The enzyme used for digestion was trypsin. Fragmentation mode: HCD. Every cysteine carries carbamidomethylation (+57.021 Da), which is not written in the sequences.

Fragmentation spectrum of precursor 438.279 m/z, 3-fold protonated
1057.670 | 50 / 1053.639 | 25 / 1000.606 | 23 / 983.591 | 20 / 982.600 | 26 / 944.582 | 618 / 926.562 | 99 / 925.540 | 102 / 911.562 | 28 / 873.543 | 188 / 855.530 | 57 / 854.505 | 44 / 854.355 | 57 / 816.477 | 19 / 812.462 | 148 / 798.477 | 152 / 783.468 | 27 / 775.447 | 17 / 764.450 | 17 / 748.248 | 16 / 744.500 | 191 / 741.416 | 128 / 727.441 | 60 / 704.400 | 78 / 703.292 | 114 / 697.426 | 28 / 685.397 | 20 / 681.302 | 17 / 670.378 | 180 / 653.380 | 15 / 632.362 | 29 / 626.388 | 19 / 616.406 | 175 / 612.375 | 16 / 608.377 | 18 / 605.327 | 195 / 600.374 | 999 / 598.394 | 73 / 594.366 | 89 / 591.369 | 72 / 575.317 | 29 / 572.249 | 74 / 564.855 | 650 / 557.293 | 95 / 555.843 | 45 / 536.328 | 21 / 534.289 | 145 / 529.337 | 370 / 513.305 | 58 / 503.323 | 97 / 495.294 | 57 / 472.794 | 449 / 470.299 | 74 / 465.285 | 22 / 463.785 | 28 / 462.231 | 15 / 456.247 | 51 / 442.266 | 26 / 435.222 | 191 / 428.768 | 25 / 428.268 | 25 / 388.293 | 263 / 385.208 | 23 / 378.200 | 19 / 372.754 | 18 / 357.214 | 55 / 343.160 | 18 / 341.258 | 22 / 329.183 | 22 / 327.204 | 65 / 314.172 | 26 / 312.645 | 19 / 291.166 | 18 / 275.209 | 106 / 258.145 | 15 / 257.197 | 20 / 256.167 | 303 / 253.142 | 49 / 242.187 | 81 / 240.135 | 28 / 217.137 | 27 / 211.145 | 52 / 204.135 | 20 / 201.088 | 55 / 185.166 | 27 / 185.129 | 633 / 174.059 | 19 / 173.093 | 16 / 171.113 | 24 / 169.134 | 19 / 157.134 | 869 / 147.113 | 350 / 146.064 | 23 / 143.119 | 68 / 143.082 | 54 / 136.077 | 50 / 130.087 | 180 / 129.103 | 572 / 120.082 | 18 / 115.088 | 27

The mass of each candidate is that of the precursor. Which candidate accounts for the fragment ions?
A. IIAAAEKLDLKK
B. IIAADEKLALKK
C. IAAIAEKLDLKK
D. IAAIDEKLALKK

C, i.e. IAAIAEKLDLKK.

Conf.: 99%
Fragment matches:
| m/z | ion |
|---|---|
| 115.088 | int. AA-CO |
| 129.103 | y1-H2O |
| 130.087 | y1-NH3 |
| 143.082 | int. AA |
| 147.113 | y1 |
| 157.134 | a2 |
| 173.093 | int. AE-CO |
| 185.129 | b2 |
| 201.088 | int. AE |
| 240.135 | int. EK-H2O |
| 242.187 | int. KL |
| 256.167 | b3 |
| 257.197 | y2-H2O |
| 258.145 | int. EK |
| 275.209 | y2 |
| 314.172 | int. IAE |
| 327.204 | int. AAIA |
| 329.183 | int. AEK |
| 357.214 | int. KLD |
| 372.754 | y6++ |
| 385.208 | int. AIAE |
| 388.293 | y3 |
| 428.268 | y7-H2O++ |
| 428.768 | y7-H2O++ 13C |
| 442.266 | int. IAEK |
| 463.785 | y8-H2O++ |
| 470.299 | int. KLDL |
| 472.794 | y8++ |
| 503.323 | y4 |
| 529.337 | y9++ |
| 564.855 | y10++ |
| 591.369 | y11-H2O++ |
| 598.394 | y5-H2O |
| 600.374 | y11++ |
| 616.406 | y5 |
| 697.426 | b7 |
| 744.500 | y6 |
| 855.530 | y7-H2O |
| 873.543 | y7 |
| 925.540 | b9 |
| 944.582 | y8 |
| 1057.670 | y9 |